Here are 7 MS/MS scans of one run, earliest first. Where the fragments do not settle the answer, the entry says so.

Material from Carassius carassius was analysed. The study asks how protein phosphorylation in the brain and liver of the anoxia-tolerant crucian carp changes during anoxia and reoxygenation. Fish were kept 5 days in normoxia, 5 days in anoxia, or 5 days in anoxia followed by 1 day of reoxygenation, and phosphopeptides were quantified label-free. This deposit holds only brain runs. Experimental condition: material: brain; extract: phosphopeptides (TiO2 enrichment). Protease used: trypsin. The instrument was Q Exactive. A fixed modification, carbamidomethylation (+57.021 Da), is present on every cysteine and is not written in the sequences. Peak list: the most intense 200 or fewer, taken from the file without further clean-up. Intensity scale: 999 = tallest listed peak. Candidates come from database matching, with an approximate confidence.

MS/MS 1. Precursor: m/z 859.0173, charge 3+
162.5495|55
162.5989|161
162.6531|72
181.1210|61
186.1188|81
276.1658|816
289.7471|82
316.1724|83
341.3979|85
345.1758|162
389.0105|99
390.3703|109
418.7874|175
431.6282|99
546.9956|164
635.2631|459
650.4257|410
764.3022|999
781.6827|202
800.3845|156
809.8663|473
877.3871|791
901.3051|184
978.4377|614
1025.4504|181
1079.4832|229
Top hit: KTDGVKESS(+79.97)ES(+79.97)TSTTIEDEDTR (long shot) / KTDGVKES(+79.97)SES(+79.97)TSTTIEDEDTR (long shot) / KTDGVKES(+79.97)S(+79.97)ESTSTTIEDEDTR (long shot) / KTDGVKESSES(+79.97)TS(+79.97)TTIEDEDTR (long shot)
Positional isomers that this scan does not fully resolve.
Labelled peaks, taking the likeliest candidate: y2+ 276.1658, b3+ 345.1758, y5+ 635.2631, y6+ 764.3022, y7+ 877.3871, y8+ 978.4377, y9+ 1079.4832

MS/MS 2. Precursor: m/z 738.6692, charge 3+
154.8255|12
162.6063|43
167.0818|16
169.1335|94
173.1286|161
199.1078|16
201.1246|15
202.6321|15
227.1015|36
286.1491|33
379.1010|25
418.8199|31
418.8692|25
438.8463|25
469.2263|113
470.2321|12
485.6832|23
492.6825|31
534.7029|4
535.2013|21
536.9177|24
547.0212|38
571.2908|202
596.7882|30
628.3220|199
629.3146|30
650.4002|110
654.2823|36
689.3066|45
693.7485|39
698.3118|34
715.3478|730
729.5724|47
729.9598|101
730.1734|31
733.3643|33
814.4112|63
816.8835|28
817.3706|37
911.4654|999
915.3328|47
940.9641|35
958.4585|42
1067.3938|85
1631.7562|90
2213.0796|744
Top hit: SLPNS(+79.97)PSHSGASTPVSGPGQNR (long shot) / SLPNSPSHSGAST(+79.97)PVSGPGQNR (long shot) / SLPNSPSHSGAS(+79.97)TPVSGPGQNR (long shot) / SLPNSPSHS(+79.97)GASTPVSGPGQNR (long shot)
Positional isomers that this scan does not fully resolve.
Labelled peaks, taking the likeliest candidate: a2+ 173.1286, int. TP 199.1078, b2+ 201.1246, y5++ 286.1491, int. PNS(+79.97) 379.1010, b9-NH3++ 485.6832, y5+ 571.2908, y6+ 628.3220, y7-NH3+ 698.3118, y7+ 715.3478, y8+ 814.4112, y9+ 911.4654, y20-H3PO4++ 958.4585

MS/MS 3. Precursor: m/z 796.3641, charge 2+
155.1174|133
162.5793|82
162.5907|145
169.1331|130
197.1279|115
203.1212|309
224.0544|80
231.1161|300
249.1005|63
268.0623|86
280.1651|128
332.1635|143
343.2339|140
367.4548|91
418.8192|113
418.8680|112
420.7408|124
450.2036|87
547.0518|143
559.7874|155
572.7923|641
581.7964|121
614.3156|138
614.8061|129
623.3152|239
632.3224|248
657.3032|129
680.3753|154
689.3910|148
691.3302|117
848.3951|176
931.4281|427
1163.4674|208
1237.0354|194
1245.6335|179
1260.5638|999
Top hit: VMTPVTS(+79.97)GKTS(+79.97)PVK (long shot) / VMTPVT(+79.97)SGKTS(+79.97)PVK (long shot) / VMTPVTSGKT(+79.97)S(+79.97)PVK (long shot)
Positional isomers that this scan does not fully resolve.
Labelled peaks, taking the likeliest candidate: a2+ 203.1212, b2+ 231.1161, b3+ 332.1635, y3+ 343.2339, y11-H3PO4++ 581.7964, y12-H3PO4++ 632.3224, y11+ 1260.5638

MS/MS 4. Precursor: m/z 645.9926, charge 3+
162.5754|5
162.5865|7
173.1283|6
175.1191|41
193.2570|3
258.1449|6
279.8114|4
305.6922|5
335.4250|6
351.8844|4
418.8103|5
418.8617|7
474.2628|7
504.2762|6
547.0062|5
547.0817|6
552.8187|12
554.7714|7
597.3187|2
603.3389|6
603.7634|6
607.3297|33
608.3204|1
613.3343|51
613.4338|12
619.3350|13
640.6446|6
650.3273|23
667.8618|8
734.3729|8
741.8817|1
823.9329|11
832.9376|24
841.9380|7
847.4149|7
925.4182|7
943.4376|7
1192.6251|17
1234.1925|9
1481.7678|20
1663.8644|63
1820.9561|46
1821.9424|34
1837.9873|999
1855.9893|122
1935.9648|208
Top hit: SLRPRPGLSAS(+79.97)TETLDR (long shot) / SLRPRPGLS(+79.97)ASTETLDR (long shot) / S(+79.97)LRPRPGLSASTETLDR (long shot)
Positional isomers that this scan does not fully resolve.
Labelled peaks, taking the likeliest candidate: a2+ 173.1283, y1+ 175.1191, b5++ 305.6922, y4+ 504.2762, b11-H3PO4++ 552.8187, b12-H3PO4++ 603.3389, precursor-H3PO4+++ 613.3343, b13-H3PO4++ 667.8618, y6+ 734.3729, b15++ 823.9329, y14-H3PO4+ 1481.7678, b16-H3PO4+ 1663.8644, precursor+ 1935.9648

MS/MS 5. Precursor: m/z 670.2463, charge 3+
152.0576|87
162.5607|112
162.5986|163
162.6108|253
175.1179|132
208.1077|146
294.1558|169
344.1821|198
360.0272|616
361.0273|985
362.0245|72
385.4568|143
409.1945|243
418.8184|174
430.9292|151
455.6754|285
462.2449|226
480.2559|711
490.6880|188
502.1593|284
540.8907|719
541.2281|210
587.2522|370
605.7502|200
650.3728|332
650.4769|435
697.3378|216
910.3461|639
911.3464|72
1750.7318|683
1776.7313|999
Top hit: VGHSVSS(+79.97)PTS(+79.97)PCEDMMK (toss-up) / VGHSVSSPT(+79.97)S(+79.97)PCEDMMK (long shot) / VGHSVSS(+79.97)PT(+79.97)SPCEDMMK (long shot) / VGHSVS(+79.97)S(+79.97)PTSPCEDMMK (long shot)
Positional isomers that this scan does not fully resolve.
Labelled peaks, taking the likeliest candidate: b3+ 294.1558, y3+ 409.1945, y7++ 455.6754, b5-H2O+ 462.2449, b5+ 480.2559, int. PCED 502.1593, y7+ 910.3461, y7+ M+1 911.3464

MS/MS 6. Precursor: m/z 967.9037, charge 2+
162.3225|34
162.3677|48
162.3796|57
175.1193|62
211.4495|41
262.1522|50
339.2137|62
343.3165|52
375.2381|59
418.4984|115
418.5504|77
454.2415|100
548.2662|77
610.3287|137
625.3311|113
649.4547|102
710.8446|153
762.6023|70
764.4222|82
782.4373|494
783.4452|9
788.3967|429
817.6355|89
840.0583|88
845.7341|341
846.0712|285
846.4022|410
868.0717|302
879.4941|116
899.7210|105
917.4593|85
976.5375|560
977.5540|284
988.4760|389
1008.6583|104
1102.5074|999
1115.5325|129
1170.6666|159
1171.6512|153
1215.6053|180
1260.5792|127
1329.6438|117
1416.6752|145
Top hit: YGS(+79.97)MSNINAEYSYLSR (very likely)
Molecular formula: C80H120N21O31PS
Explained intensity: 33%
Labelled peaks: y1+ 175.1193, y2+ 262.1522, y3+ 375.2381, y5+ 625.3311, y6+ 788.3967, y8+ 988.4760, y9+ 1102.5074, y10+ 1215.6053, y11+ 1329.6438, y12+ 1416.6752

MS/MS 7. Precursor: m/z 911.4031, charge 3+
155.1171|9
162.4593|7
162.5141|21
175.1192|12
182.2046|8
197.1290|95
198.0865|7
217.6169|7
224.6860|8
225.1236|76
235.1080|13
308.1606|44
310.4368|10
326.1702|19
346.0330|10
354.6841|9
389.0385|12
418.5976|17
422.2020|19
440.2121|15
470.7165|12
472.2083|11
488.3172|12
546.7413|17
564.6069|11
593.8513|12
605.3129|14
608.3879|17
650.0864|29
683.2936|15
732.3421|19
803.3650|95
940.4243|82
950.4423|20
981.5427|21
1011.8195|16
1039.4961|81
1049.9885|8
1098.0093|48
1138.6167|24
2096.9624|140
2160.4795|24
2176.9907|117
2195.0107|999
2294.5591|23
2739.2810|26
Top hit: (+42.01)-S(+79.97)ITNPPTSNDACLSIVHSLMCHR (likely) / (+42.01)-SIT(+79.97)NPPTSNDACLSIVHSLMCHR (long shot)
Positional isomers that this scan does not fully resolve.
Labelled peaks, taking the likeliest candidate: y1+ 175.1192, b2-H3PO4+ 225.1236, b3-H3PO4+ 326.1702, b4-H3PO4+ 440.2121, y7++ 470.7165, y3+ 472.2083, y6+ 803.3650, y7+ 940.4243, y16++ 950.4423, y8+ 1039.4961, y19++ 1098.0093, y19-H2O+ 2176.9907, y19+ 2195.0107